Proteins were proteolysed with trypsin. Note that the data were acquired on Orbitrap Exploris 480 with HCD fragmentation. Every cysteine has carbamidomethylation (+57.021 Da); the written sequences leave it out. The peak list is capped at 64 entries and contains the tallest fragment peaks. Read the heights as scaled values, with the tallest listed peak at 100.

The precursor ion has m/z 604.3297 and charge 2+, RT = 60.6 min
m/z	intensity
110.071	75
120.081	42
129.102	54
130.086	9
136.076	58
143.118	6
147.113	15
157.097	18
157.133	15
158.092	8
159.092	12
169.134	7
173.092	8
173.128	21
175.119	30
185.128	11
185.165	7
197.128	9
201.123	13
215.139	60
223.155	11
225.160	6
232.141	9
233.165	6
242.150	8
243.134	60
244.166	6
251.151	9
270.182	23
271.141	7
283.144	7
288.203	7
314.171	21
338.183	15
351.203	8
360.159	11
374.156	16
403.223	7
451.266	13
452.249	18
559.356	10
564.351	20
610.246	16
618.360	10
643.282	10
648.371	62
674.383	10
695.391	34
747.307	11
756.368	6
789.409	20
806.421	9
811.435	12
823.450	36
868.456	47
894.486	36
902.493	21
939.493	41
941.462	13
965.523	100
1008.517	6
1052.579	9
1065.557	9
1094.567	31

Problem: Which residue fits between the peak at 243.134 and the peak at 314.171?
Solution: Observed difference: 71.037. Matching residue: alanine (A). Residue mass: 71.037.

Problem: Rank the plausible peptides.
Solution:
1. IEAAQMLIYR (99%)

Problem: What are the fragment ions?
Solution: y8 (965.523) | a2 (215.139) | b2 (243.134) | imm. Y (136.076) | y6 (823.450) | y7 (894.486) | y5 (695.391) | y9 (1094.567) | y1 (175.119) | b3 (314.171) | y4 (564.351) | y2 (338.183) | y3 (451.266) | y6-NH3 (806.421) | y1-NH3 (158.092) | internal-AAQ (271.141)
Likely interfering peptide: HIEDDHYIDDLLSAR, charge 3, m/z 604.62; its peaks: b2 (251.151) | y5 (559.356) | b5 (610.246) | y6 (674.383) | b6 (747.307) | y7 (789.409) | y8 (902.493) | y9 (1065.557)